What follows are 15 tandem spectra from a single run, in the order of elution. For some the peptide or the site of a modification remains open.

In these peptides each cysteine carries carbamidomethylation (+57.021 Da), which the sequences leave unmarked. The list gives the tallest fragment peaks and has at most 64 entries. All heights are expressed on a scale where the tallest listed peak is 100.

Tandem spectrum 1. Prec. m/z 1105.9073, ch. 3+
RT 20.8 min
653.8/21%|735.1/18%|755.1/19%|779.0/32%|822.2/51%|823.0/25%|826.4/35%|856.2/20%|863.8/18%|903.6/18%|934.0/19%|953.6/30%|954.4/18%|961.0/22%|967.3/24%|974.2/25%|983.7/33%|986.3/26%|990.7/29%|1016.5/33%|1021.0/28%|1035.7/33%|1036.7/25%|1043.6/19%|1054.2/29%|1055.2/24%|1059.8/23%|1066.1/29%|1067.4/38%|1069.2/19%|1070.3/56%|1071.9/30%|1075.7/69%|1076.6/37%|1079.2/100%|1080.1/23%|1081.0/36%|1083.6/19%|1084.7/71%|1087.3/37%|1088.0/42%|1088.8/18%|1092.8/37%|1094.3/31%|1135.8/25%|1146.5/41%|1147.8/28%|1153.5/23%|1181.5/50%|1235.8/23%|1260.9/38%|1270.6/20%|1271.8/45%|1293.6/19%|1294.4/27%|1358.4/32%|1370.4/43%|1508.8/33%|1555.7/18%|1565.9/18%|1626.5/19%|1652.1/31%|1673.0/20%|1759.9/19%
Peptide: no reliable match
Precursor neutral mass: 3314.700 Da

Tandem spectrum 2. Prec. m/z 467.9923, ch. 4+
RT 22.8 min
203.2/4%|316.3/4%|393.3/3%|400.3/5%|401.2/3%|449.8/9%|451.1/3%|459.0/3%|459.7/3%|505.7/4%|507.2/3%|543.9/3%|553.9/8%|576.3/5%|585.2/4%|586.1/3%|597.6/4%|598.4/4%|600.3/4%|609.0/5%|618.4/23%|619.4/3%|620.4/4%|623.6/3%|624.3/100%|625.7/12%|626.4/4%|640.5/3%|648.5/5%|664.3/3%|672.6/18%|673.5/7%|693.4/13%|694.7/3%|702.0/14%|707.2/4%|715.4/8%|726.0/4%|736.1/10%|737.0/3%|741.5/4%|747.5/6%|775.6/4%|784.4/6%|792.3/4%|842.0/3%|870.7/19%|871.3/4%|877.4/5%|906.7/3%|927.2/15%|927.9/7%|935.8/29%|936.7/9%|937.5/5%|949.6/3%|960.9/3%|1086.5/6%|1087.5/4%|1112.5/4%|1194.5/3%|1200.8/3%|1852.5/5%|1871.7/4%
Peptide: unidentified
Precursor neutral mass: 1867.940 Da

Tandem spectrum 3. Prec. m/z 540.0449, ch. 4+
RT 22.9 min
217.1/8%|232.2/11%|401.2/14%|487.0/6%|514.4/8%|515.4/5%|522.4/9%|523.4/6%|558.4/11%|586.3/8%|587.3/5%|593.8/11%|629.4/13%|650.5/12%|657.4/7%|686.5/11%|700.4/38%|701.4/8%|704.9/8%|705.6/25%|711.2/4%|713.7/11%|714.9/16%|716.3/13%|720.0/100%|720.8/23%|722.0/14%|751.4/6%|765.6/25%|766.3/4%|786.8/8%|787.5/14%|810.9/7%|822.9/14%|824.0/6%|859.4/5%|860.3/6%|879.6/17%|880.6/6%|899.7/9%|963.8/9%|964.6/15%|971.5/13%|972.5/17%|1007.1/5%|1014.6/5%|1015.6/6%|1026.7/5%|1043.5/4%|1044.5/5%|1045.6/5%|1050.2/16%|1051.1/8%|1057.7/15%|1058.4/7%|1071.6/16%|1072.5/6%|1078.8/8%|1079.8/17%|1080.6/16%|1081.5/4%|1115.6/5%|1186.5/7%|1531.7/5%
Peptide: GDIIDVVSTREDGNIVVSIR
P(correct): 0.25
Lower-ranked matches: something unlisted (prob. 0.75)
Precursor neutral mass: 2156.150 Da
Ions assigned:
- 401.2: y7++
- 487.0: y9++
- 514.4: b5
- 593.8: b11++
- 629.4: y11++
- 686.5: y6
- 700.4: y19+++
- 822.9: y15++
- 972.5: y9

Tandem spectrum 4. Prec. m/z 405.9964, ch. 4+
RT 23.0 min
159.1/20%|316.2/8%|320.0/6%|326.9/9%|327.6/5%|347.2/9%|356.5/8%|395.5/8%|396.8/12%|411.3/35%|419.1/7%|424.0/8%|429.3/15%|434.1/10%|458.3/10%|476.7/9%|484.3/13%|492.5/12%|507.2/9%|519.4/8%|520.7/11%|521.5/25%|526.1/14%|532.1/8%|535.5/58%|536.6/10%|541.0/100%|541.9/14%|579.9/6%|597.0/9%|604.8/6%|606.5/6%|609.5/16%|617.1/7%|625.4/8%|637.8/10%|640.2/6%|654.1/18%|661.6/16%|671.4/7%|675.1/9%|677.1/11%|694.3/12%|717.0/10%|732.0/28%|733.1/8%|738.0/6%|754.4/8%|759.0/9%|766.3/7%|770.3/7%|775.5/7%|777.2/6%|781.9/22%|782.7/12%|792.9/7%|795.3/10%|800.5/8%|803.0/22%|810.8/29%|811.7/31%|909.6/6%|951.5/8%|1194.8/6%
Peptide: no confident match
Precursor neutral mass: 1619.956 Da

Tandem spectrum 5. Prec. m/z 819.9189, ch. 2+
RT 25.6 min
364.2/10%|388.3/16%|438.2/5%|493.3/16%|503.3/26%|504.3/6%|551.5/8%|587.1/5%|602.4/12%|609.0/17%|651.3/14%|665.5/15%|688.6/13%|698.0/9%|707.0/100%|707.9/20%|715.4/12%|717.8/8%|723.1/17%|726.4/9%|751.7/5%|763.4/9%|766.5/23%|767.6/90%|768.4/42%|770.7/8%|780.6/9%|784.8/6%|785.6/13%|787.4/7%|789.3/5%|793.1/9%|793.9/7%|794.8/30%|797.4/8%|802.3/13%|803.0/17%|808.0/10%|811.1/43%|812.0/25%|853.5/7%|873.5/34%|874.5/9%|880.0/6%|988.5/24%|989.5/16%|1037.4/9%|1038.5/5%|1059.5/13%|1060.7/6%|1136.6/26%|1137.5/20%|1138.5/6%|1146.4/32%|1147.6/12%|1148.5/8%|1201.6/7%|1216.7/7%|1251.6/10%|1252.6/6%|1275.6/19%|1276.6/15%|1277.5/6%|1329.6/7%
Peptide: unassigned
Precursor neutral mass: 1637.823 Da

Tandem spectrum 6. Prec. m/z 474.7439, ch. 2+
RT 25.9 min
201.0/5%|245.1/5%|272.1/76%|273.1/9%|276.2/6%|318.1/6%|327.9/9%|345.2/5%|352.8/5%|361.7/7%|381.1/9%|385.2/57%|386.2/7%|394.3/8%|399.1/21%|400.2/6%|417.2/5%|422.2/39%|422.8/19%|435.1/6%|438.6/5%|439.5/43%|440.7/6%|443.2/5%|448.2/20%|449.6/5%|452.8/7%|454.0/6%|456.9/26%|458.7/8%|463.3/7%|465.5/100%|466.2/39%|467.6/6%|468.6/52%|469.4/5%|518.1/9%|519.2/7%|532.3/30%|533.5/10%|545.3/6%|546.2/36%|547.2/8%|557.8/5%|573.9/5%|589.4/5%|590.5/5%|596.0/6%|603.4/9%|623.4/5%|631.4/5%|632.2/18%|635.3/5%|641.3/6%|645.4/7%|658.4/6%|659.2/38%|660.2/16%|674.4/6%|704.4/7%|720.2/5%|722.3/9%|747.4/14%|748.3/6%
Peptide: EDTAFIPR
P(correct): 0.85
Lower-ranked matches: something unlisted (prob. 0.15)
Formula: C42H65N11O14
Share of listed intensity explained: 47%
Precursor neutral mass: 947.473 Da
Ions assigned:
- 245.1: b2
- 272.1: y2
- 318.1: a3
- 327.9: b3-H2O
- 385.2: y3
- 386.2: y3 isotope
- 399.1: b4-H2O
- 400.2: b4-H2O isotope
- 417.2: b4
- 465.5: parent-H2O++
- 532.3: y4
- 533.5: y4 isotope
- 546.2: b5-H2O
- 547.2: b5-H2O isotope
- 603.4: y5
- 659.2: b6-H2O
- 660.2: b6-H2O isotope
- 704.4: y6

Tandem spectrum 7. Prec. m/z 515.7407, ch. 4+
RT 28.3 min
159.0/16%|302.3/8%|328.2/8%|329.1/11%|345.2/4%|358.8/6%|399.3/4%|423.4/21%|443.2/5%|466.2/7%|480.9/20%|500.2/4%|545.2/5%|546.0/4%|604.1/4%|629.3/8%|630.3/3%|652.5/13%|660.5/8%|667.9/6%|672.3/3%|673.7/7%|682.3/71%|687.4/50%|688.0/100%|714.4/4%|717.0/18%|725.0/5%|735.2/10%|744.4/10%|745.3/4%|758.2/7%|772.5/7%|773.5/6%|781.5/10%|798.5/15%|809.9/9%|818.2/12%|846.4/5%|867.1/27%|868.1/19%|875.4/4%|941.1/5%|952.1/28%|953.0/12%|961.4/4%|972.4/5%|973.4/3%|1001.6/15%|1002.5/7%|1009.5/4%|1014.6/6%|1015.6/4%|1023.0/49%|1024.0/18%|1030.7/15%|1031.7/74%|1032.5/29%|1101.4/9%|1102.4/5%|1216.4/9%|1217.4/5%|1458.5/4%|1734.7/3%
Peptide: unidentified
Precursor neutral mass: 2058.934 Da

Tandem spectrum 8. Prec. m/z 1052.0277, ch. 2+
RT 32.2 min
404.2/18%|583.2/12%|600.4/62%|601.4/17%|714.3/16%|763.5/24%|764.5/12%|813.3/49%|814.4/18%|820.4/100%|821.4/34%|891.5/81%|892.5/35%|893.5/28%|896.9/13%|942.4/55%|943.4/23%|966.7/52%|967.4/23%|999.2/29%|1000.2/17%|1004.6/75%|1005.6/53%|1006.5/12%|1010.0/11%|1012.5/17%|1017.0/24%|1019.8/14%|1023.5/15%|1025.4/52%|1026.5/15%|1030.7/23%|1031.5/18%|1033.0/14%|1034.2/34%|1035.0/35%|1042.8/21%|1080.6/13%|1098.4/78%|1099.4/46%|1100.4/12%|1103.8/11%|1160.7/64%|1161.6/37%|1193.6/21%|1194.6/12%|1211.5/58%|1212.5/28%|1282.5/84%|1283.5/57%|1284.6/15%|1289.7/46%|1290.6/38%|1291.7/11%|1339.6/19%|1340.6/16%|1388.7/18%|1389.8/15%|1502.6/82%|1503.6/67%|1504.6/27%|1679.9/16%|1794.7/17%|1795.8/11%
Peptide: unknown
Precursor neutral mass: 2102.041 Da

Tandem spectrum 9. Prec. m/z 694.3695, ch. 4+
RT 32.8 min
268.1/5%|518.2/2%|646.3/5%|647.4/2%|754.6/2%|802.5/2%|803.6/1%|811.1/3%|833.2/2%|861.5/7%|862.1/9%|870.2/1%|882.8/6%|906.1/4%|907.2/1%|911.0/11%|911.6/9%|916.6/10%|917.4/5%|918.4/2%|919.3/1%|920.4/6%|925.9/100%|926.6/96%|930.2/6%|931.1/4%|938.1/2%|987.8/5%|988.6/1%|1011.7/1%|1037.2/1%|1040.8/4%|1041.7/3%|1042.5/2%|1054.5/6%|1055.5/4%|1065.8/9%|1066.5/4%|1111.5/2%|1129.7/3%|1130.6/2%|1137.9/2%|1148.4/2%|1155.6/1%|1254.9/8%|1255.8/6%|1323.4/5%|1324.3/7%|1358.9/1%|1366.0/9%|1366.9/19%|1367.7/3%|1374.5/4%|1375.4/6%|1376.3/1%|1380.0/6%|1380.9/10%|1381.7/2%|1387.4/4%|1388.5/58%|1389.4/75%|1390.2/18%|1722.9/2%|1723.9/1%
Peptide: no reliable match
Precursor neutral mass: 2773.449 Da

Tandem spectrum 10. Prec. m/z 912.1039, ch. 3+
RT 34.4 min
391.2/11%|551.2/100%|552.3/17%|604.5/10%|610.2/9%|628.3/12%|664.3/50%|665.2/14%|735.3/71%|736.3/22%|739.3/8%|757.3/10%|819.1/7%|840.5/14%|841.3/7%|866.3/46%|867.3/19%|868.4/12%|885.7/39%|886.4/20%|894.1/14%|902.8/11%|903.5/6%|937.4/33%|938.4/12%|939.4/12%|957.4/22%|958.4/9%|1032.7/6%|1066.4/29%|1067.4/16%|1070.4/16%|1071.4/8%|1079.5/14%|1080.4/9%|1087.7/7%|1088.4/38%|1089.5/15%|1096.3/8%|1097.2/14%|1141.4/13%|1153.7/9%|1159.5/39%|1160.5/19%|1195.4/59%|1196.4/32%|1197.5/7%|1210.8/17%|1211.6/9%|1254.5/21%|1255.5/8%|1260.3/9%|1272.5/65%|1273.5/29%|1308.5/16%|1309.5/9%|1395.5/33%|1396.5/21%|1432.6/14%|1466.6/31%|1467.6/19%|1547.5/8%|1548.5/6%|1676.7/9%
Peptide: unknown
Precursor neutral mass: 2733.290 Da

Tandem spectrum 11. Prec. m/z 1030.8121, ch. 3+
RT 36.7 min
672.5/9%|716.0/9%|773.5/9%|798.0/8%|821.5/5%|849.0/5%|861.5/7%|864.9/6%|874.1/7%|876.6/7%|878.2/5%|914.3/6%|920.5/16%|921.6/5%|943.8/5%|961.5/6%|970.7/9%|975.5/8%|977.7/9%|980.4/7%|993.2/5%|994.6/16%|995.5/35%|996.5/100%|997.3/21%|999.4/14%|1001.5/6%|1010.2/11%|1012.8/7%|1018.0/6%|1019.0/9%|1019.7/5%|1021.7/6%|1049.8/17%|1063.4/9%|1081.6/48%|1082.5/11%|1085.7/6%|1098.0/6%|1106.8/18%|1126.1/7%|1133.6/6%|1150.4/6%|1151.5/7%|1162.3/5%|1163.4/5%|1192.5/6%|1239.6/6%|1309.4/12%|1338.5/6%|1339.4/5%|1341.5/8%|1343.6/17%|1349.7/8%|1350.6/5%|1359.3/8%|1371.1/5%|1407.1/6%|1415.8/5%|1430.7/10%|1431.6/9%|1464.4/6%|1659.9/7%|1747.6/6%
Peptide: no confident match
Precursor neutral mass: 3089.414 Da

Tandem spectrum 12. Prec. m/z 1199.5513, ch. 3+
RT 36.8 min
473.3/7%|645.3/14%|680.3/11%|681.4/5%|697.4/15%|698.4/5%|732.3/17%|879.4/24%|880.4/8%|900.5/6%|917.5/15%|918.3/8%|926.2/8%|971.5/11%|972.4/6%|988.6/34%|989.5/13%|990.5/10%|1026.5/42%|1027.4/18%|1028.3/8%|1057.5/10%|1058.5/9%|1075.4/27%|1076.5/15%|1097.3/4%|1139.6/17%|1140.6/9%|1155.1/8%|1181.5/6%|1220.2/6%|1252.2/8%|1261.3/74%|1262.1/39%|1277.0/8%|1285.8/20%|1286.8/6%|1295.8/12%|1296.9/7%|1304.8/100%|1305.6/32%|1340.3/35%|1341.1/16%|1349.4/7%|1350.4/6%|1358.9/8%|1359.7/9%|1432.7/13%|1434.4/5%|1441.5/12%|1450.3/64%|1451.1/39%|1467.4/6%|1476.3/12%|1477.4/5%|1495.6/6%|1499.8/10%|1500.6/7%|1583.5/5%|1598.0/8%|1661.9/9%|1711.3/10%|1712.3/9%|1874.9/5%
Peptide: no reliable match
Precursor neutral mass: 3595.632 Da

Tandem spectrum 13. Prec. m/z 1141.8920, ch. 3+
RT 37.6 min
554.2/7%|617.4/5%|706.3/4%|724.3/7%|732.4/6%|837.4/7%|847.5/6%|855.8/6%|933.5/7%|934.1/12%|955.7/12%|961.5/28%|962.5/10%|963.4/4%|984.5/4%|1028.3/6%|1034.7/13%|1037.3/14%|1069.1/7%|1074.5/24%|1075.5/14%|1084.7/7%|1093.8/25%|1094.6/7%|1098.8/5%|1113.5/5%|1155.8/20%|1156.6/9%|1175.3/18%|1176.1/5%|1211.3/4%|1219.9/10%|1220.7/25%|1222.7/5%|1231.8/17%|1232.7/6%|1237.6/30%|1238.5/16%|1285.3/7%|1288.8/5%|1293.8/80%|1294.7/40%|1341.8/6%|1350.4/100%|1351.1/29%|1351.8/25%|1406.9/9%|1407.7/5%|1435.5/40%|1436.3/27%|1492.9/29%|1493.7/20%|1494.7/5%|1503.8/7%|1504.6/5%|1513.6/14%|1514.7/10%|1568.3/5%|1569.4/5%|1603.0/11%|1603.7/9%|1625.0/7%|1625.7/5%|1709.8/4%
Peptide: no confident match
Precursor neutral mass: 3422.654 Da

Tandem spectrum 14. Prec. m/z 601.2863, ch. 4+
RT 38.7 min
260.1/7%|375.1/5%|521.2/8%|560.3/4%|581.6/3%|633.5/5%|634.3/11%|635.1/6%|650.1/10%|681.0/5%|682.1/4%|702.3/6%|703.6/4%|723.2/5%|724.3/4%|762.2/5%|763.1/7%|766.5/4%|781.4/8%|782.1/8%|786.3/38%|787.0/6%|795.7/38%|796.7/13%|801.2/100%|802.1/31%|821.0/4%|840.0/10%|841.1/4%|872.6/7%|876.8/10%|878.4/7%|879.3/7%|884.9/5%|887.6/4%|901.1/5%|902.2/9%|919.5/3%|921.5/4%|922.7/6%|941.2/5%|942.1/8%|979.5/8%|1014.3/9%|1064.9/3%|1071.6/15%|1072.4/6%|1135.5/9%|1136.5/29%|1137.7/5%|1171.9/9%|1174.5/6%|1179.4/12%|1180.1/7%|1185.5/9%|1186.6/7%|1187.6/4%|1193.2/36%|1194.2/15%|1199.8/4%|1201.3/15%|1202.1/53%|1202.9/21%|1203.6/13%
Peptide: unknown
Precursor neutral mass: 2401.116 Da

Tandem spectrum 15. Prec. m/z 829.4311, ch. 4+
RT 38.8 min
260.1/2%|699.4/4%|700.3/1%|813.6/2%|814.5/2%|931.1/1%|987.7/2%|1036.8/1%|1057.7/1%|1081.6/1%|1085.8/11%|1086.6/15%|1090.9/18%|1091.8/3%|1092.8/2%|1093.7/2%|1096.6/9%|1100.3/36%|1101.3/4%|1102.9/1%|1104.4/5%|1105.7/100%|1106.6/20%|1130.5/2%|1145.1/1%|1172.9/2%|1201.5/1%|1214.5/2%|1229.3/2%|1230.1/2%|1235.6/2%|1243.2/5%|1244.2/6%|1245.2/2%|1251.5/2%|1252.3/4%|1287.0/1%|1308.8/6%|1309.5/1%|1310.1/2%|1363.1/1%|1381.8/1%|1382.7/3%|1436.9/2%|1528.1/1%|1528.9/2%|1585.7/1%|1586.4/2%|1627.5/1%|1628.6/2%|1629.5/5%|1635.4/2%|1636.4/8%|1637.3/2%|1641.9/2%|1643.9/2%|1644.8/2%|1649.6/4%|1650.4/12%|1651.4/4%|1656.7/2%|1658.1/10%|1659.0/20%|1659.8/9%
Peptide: no peptide assigned
Precursor neutral mass: 3313.695 Da

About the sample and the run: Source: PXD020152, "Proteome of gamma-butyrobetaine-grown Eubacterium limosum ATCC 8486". Derived from Eubacterium limosum. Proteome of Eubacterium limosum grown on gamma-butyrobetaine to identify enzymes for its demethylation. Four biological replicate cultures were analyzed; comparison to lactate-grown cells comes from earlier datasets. Conditions of this sample: strain: ATCC 8486; genome: CP019962.1; material: cells; treatment: gamma-butyrobetaine as growth substrate; dose: 50 mM; medium: defined anaerobic low salt medium. Protease: trypsin. For these measurements the instrument was Orbitrap Fusion. Fragment m/z values are accurate only to about 0.5.